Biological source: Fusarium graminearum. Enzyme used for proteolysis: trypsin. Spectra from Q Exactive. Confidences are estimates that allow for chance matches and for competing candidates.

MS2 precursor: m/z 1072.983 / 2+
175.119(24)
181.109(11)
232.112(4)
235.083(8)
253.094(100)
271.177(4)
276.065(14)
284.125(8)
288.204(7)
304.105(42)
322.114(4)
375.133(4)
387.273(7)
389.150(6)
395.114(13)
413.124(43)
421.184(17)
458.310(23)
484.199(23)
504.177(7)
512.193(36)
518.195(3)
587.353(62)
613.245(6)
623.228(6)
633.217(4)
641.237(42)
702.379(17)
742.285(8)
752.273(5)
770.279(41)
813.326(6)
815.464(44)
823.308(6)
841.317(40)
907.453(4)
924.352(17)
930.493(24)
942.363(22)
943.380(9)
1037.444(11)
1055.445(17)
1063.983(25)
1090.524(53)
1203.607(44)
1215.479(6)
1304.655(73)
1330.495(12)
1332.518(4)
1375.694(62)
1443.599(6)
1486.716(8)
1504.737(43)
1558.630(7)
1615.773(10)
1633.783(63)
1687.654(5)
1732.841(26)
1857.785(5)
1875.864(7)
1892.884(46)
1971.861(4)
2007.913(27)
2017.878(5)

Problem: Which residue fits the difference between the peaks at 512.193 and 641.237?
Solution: The spacing of 129.044 matches glutamate (E), whose residue mass is 129.043.

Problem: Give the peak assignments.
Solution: 175.119 is y1, 288.204 is y2, 387.273 is y3, 458.310 is y4, 587.353 is y5, 702.379 is y6, 815.464 is y7, 930.493 is y8, 1090.524 is y9, 1203.607 is y10, 1304.655 is y11, 1375.694 is y12, 1504.737 is y13, 1633.783 is y14, 1732.841 is y15, 1892.884 is y16, 2007.913 is y17, 253.094 is b2, 413.124 is b3, 512.193 is b4, 641.237 is b5, 770.279 is b6, 841.317 is b7, 942.363 is b8, 1055.445 is b9, 1215.479 is b10, 1443.599 is b12, 1558.630 is b13, 1687.654 is b14, 271.177 is y2-NH3, 1486.716 is y13-H2O, 1615.773 is y14-H2O, 1875.864 is y16-NH3, 235.083 is b2-H2O, 395.114 is b3-H2O, 623.228 is b5-H2O, 752.273 is b6-H2O, 823.308 is b7-H2O, 924.352 is b8-H2O, 1037.444 is b9-H2O, 484.199 is a4, 613.245 is a5, 742.285 is a6, 813.326 is a7, 1063.983 is parent-H2O²⁺, 276.065 is internal DC(+57.02), 375.133 is internal DC(+57.02)V, 389.150 is internal C(+57.02)VE, 504.177 is internal DC(+57.02)VE, 518.195 is internal C(+57.02)VEE

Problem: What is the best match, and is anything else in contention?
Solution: HDC(+57.02)VEEATLC(+57.02)DIDEAVIR
Estimated confidence: 99%

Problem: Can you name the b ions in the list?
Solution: b2, b3, b4, b5, b6, b7, b8, b9, b10, b12, b13 and b14.

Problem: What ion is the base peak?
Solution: At m/z 253.094: b2, corresponding to the first 2 residues (HD), charge 1+.

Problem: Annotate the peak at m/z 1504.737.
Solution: m/z 1504.737 is labelled y13, which refers to the last 13 residues (EATLCDIDEAVIR), charge 1+.

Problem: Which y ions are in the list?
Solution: y1, y2, y3, y4, y5, y6, y7, y8, y9, y10, y11, y12, y13, y14, y15, y16 and y17.